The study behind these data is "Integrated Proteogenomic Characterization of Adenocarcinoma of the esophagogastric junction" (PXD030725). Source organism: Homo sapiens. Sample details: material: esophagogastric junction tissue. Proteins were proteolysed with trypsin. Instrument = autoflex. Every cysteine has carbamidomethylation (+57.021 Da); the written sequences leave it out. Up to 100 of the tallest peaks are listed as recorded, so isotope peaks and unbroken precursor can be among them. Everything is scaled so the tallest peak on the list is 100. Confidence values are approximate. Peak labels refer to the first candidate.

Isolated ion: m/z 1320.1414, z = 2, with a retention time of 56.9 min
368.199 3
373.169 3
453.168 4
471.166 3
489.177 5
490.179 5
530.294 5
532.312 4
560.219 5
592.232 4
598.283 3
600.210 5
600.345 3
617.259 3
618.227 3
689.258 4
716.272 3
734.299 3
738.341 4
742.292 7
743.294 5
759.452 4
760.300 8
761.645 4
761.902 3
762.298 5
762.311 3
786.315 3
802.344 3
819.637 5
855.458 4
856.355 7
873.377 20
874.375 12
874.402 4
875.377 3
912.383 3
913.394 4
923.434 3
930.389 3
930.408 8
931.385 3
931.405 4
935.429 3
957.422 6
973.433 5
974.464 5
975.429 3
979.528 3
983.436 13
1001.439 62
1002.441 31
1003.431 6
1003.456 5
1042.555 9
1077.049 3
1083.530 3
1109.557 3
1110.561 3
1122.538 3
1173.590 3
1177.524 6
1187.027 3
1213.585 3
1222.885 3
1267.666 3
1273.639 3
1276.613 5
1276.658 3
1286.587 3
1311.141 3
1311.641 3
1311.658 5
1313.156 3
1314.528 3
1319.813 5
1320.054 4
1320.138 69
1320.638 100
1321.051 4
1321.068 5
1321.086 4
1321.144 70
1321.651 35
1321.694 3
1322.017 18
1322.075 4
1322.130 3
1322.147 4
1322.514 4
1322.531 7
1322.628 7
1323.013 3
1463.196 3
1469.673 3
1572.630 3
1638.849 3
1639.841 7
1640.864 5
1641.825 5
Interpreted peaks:
- internal TEAA, 373.169
- b4-H2O+, 471.166
- b4+, 489.177
- y5+, 530.294
- b5-H2O+, 600.210
- b5+, 618.227
- b6+, 689.258
- b7-H2O+, 742.292
- b7-H2O+ isotope, 743.294
- y7+, 759.452
- b7+, 760.300
- y17++, 855.458
- b8+, 873.377
- b8+ isotope, 874.375
- b8+ 2nd isotope, 875.377
- b9-H2O+, 912.383
- b9+, 930.408
- b9+ isotope, 931.405
- b10-H2O+, 983.436
- b10+, 1001.439
- b10+ isotope, 1002.441
- y10+, 1042.555
- b12-H2O+, 1177.524
- precursor-H2O++, 1311.141
- precursor-H2O++ isotope, 1311.641
- precursor++, 1320.138
- precursor++ isotope, 1320.638
- y16+, 1638.849
Assignment: EEETEAAIGAPPTATEGPETKPVLMA
Chance of being right: 0.90
Mods: none
Chemical formula: C113H183N27O43S
Monoisotopic mass: 2638.2684 Da
Mass error: -0.0 ppm
Explained intensity: 51%
Cleavages seen: 10 of 25
Organism: Homo sapiens
Termini: one end was not made by the enzyme
Order not shown by the fragments: E1-T4, P11-E16, G17-E19, T20-K21, P22-A26